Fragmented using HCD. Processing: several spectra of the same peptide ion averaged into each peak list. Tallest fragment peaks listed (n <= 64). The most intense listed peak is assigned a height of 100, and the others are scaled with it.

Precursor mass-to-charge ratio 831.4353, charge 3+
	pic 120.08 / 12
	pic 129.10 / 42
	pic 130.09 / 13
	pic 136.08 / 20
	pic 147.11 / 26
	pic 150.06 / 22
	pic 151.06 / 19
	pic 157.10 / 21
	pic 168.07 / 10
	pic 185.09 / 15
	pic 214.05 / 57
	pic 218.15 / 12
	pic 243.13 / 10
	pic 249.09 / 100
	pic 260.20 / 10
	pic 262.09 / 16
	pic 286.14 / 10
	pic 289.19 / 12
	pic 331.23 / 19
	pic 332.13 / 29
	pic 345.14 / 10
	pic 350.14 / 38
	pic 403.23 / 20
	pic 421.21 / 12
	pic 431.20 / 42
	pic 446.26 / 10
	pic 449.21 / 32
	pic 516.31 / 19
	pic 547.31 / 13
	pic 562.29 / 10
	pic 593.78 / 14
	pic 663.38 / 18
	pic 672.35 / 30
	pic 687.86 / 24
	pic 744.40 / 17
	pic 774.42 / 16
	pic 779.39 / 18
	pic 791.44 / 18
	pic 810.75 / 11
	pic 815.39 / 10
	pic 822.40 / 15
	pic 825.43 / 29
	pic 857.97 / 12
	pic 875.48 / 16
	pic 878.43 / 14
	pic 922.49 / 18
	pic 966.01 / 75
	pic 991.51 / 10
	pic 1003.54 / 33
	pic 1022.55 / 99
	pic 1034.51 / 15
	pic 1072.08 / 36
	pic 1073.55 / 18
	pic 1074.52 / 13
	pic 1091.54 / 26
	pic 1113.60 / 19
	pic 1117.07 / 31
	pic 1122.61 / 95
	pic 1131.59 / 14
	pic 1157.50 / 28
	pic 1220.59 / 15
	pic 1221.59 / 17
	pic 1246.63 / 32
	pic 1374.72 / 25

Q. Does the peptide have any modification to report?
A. Yes. To be listed: oxidation on M2.

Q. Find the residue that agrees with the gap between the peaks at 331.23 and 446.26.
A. The difference is 115.03, which corresponds to aspartate (D), residue mass 115.03.

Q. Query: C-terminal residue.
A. Lysine, symbol K.

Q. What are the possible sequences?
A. TM(+15.99)TVISEQVIKDQGATNLTDALK
Certainty: confident, 99%

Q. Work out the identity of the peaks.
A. 129.10 = y1-H2O | 130.09 = y1-NH3 | 147.11 = y1 | 185.09 = b2-CH4SO | 249.09 = b2 | 260.20 = y2 | 286.14 = b3-CH4SO | 331.23 = y3 | 332.13 = b3-H2O | 345.14 = int(SEQ) | 350.14 = b3 | 421.21 = a4 | 431.20 = b4-H2O | 446.26 = y4 | 449.21 = b4 | 547.31 = y5 | 562.29 = b5 | 672.35 = b12-H2O^2+ | 687.86 = y13^2+ | 744.40 = y14^2+ | 774.42 = y7 | 825.43 = precursor-H2O^3+ | 857.97 = y16^2+ | 875.48 = y8 | 922.49 = y17^2+ | 966.01 = y18^2+ | 1003.54 = y10 | 1022.55 = y19^2+ | 1072.08 = y20^2+ | 1113.60 = y11-H2O | 1117.07 = b21^2+ | 1122.61 = y21^2+ | 1131.59 = y11 | 1374.72 = y13

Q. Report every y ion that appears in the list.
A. y1, y2, y3, y4, y5, y7, y8, y10, y11, y13, y14, y16, y17, y18, y19, y20 and y21.

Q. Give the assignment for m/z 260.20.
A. The identity of the m/z 260.20 peak is y2: the last 2 residues (LK), charge 1+.

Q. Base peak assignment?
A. The ion observed at m/z 249.09 is b2. It represents the first 2 residues (TM), charge 1+.

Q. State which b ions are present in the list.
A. b2, b3, b4, b5 and b21.